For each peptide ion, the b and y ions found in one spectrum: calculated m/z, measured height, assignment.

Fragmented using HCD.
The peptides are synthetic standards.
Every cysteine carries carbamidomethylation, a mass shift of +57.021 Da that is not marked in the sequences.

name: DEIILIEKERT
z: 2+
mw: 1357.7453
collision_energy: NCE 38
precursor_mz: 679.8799
x: [245.077,276.167,358.161,388.219,405.209,444.761,471.245,501.303,533.304,584.329,662.347,775.431,888.515,1001.599,1114.683]
RelativeIntensity: [1000,90,480,30,40,50,100,20,160,10,240,340,450,240,30]
annotation: ["b2","y2","b3","y6++","y3","y7++","b4","y8++","y4","b5","y5","y6","y7","y8","y9"]

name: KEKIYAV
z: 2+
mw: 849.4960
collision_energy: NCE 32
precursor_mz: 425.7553
x: [118.086,189.123,258.145,331.697,352.187,367.216,386.240,465.271,499.324,593.366,662.387,722.408,733.424]
RelativeIntensity: [1000,910,270,40,100,150,190,60,180,160,230,280,390]
annotation: ["y1","y2","b2","b5++","y3","b6++","b3","y4","b4","y5","b5","y6","b6"]

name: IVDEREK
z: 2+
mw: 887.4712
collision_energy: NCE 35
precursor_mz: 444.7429
x: [147.113,213.160,338.667,388.201,432.257,561.299,676.326,775.394]
RelativeIntensity: [90,100,70,150,90,590,1000,500]
annotation: ["y1","b2","y5++","y6++","y3","y4","y5","y6"]

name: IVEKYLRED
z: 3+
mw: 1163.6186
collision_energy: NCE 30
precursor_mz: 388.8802
x: [134.045,213.160,412.219,419.188,476.740,526.275,532.273,695.336,823.431,952.473]
RelativeIntensity: [20,50,350,190,170,310,440,1000,440,150]
annotation: ["y1","b2","y6++","y3","y7++","y8++","y4","y5","y6","y7"]

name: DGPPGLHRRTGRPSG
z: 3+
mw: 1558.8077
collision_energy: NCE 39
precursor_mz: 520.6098
x: [173.056,260.124,270.108,365.701,473.247,512.281,574.294,597.334,645.861]
RelativeIntensity: [77,77,77,77,38,38,77,154,1000]
annotation: ["b2","y3","b3","y7++","y5","y9++","y6","y11++","y12++"]

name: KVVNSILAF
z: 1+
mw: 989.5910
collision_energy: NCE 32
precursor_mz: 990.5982
x: [327.239,441.282,528.314,641.398,754.482,825.519]
RelativeIntensity: [300,210,390,1000,710,600]
annotation: ["b3","b4","b5","b6","b7","b8"]

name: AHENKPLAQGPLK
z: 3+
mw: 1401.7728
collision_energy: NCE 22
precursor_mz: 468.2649
x: [209.103,412.255,597.846,628.841]
RelativeIntensity: [600,400,1000,400]
annotation: ["b2","y8++","y11++","b12++"]

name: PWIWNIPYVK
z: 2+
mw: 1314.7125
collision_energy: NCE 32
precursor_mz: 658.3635
x: [147.113,246.181,284.139,397.223,409.245,506.297,583.303,619.381,697.346,733.424,810.430,919.504,1032.588,1070.546,1218.667]
RelativeIntensity: [150,150,1000,180,30,760,30,80,60,140,120,420,390,30,100]
annotation: ["y1","y2","b2","b3","y3","y4","b4","y5","b5","y6","b6","y7","y8","b8","y9"]

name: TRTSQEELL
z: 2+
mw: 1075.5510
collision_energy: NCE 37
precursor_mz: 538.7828
x: [132.102,245.186,258.156,287.651,352.172,359.204,446.236,574.294,703.337,832.380,945.464]
RelativeIntensity: [200,110,40,20,30,30,70,200,480,1000,100]
annotation: ["y1","y2","b2","b5++","b6++","b3","b4","b5","b6","b7","b8"]

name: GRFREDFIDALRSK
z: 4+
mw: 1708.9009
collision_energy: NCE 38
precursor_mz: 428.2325
x: [147.113,214.130,252.169,259.153,287.687,323.675,345.201,381.188,390.246,454.722,475.277,492.928,503.330,511.264,532.790,568.778,574.367,604.296,689.394]
RelativeIntensity: [20,20,10,20,30,40,110,1000,80,160,10,10,90,50,30,190,90,30,110]
annotation: ["y1","b2","y4++","b4++","y5++","b5++","y6++","b6++","y3","b7++","y8++","b12+++","y4","b8++","y9++","b9++","y5","b10++","y6"]